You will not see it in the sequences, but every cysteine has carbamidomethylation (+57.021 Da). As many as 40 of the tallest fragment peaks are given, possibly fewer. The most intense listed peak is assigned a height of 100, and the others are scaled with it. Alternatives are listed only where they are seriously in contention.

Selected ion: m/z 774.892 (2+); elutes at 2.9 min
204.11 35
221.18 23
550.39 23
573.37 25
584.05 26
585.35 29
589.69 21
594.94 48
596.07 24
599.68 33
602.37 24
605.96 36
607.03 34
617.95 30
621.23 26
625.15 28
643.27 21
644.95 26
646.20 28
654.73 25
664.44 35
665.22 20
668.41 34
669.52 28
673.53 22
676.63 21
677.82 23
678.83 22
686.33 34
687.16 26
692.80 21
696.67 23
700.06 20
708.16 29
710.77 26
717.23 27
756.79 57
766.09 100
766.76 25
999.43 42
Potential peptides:
1. EIAHVHAEKGQSDK, 0.90
Modified residues: none | Molecular formula: C65H105N21O23 | Theoretical neutral mass: 1547.7692 Da | Intensity explained: 14% | Species: Homo sapiens | Measured neutral mass: 1547.769 Da | Order not shown by the fragments: E1-V5, H6-K14
Peak labels:
999.43,y9
550.39,b5
766.09,precursor-H2O++

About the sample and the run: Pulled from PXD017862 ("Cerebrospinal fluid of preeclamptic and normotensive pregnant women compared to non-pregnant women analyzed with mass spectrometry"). Species: Homo sapiens. Conditions of this sample: material: cerebrospinal fluid. Digestion enzyme: trypsin. MS2 spectra: HCD, acquired on Orbitrap Fusion Lumos. Low-resolution MS/MS; allow 0.5 m/z on fragment masses.